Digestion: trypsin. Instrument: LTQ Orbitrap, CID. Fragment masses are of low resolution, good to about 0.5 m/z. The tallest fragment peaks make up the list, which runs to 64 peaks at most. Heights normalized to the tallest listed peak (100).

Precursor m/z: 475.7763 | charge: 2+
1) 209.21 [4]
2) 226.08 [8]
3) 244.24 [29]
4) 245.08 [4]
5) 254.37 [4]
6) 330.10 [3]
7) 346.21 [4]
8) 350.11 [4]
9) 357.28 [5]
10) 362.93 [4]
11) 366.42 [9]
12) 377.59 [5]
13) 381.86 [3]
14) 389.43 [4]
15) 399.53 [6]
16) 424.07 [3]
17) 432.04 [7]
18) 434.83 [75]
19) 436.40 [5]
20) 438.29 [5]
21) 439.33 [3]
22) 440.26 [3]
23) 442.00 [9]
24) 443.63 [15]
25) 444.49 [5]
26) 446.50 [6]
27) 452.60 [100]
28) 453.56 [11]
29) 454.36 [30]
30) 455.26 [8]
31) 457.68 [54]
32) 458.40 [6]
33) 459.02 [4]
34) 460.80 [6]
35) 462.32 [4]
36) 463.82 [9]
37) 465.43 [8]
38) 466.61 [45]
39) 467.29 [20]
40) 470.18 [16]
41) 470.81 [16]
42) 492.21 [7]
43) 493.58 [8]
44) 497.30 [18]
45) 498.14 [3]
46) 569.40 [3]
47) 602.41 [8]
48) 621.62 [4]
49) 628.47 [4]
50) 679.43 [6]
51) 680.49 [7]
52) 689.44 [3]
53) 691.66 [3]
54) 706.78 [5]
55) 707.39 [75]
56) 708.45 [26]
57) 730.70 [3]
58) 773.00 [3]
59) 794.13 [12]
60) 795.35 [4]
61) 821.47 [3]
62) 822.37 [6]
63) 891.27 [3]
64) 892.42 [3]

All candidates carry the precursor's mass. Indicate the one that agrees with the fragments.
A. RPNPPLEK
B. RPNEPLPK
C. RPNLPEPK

B

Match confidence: 98%
Fragment assignments: 244.24 y2; 357.28 y3; 454.36 y4; 455.26 y4 M+1; 466.61 prec-H2O++; 497.30 b4; 498.14 b4 M+1; 680.49 y6-NH3; 689.44 b6-H2O; 707.39 b6; 708.45 b6 M+1